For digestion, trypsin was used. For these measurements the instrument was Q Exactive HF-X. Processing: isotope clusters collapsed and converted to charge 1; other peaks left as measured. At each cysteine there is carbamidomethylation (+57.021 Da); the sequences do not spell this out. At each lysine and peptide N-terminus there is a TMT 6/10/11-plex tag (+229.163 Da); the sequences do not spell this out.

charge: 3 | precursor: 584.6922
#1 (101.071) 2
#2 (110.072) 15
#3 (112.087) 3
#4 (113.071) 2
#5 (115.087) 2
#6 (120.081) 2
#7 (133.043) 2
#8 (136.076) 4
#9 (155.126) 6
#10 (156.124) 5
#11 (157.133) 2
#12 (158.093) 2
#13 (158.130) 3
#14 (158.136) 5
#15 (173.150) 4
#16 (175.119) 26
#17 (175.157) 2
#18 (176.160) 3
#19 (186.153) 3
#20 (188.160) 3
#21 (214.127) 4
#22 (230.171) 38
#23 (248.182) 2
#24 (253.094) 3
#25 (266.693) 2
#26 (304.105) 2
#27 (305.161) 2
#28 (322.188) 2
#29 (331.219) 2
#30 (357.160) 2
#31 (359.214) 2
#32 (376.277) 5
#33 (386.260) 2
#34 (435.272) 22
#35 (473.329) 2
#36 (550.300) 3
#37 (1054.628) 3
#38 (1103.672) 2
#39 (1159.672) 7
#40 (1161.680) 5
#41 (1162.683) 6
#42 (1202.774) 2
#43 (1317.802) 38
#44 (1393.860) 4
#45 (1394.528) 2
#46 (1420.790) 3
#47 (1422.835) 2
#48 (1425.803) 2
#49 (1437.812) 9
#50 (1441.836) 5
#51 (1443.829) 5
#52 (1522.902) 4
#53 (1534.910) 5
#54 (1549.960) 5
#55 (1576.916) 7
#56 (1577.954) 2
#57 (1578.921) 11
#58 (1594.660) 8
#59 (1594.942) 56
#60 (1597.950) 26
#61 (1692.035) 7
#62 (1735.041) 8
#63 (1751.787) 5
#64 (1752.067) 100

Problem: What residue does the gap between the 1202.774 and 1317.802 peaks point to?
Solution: The two peaks differ by 115.028; this matches aspartate (D), residue mass 115.027.

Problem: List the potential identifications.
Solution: EKKEDIFR - confident

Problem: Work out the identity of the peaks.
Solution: {"175.119": "y1", "322.188": "y2", "435.272": "y3", "550.300": "y4", "1393.860": "y7", "359.214": "b1", "1202.774": "b4", "1317.802": "b5", "1577.954": "b7", "158.093": "y1-17", "305.161": "y2-17", "331.219": "a1", "1549.960": "a7", "1752.067": "precursor", "112.087": "immonium R-17", "120.081": "immonium F", "230.171": "whole tag"}

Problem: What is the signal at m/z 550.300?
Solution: At m/z 550.300: y4, corresponding to the last 4 residues (DIFR), charge 1+.

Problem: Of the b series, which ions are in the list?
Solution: b1, b4, b5 and b7.

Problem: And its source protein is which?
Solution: RNA-binding protein 25 (RBM25, P49756), residues 239 to 246.

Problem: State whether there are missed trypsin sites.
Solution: The missed-cleavage count is 2, with no cut after K2 and K3.